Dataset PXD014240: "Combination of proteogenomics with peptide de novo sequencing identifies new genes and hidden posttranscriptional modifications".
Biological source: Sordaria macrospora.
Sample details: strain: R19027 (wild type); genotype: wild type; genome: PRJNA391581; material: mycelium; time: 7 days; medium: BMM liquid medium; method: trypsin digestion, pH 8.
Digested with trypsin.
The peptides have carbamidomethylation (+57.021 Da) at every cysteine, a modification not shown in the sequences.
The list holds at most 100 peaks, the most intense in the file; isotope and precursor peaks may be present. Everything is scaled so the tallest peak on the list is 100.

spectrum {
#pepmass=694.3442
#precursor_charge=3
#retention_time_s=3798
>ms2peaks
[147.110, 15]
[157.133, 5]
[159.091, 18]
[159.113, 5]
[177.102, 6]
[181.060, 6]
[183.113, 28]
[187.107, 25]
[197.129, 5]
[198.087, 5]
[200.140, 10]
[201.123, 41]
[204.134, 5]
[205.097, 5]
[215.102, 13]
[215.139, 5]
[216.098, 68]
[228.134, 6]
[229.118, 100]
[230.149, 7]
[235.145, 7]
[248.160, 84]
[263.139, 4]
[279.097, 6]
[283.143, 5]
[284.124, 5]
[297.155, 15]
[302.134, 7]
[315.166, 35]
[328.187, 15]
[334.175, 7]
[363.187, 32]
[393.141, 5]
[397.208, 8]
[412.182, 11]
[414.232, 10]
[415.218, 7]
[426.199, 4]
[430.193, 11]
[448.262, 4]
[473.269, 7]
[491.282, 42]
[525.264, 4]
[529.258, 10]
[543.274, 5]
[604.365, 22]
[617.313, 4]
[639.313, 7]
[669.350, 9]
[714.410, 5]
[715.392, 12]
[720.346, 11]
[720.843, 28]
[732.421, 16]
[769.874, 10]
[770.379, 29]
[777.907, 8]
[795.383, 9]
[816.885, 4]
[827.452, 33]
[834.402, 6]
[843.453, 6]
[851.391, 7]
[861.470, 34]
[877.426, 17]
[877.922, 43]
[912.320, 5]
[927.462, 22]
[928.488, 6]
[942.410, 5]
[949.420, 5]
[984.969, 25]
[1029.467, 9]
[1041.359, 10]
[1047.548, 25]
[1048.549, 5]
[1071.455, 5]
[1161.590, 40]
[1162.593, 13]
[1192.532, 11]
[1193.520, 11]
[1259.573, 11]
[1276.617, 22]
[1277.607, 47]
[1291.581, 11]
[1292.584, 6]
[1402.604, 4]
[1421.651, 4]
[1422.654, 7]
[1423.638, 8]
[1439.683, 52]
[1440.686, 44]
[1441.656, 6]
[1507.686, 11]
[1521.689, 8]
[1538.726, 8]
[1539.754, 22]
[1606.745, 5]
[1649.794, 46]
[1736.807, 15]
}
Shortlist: {"IDVSQVYDNWEQIKDTK": "99%"}
Mods: none; Monoisotopic mass: 2080.0113 Da; Error: -0.3 ppm; Bond coverage: 15 of 16; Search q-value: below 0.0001; Source protein: rRNA biogenesis protein RRP5 (SMACR_00089, A0A8S8ZGI9); Location: 939-955; Protein's organism: Sordaria macrospora; Measured neutral mass: 2080.011 Da
Assignments: y1 147.11, imm. W 159.09, int. VS-CO 159.11, int. VS 187.11, int. SQ-H2O 198.09, int. QV-CO 200.14, a2 201.12, int. DV 215.10, int. SQ 216.10, int. QV 228.13, b2 229.12, y2-H2O 230.15, int. VY-CO 235.15, y2 248.16, int. VY 263.14, int. YD 279.10, int. DVS-H2O 284.12, int. VSQ-H2O 297.16, int. DVS 302.13, int. VSQ 315.17, b3 328.19, y3 363.19, int. YDN 393.14, b4-H2O 397.21, int. VSQV 414.23, b4 415.22, int. DVSQ 430.19, y4-H2O 473.27, y4 491.28, b5-H2O 525.26, b5 543.27, y5 604.37, y6-H2O 714.41, y6-NH3 715.39, y11 2+ 720.35, y6 732.42, y12 2+ 769.87, y7-H2O 843.45, y7 861.47, y14 2+ 877.43, y8 1047.55, y8 isotope 1048.55, y9 1161.59, y9 isotope 1162.59, y10-NH3 1259.57, y10 1276.62, y11-H2O 1421.65, y11-NH3 1422.65, y11 1439.68, y11 isotope 1440.69, y13-NH3 1649.79, y14-NH3 1736.81
Further peaks fit a co-eluting peptide: M[+15.9949]HAYDDYELTPLQWAGR, 3+, precursor 694.65. Ions: y5 617.31, y7 827.45, b7 912.32, b8 1041.36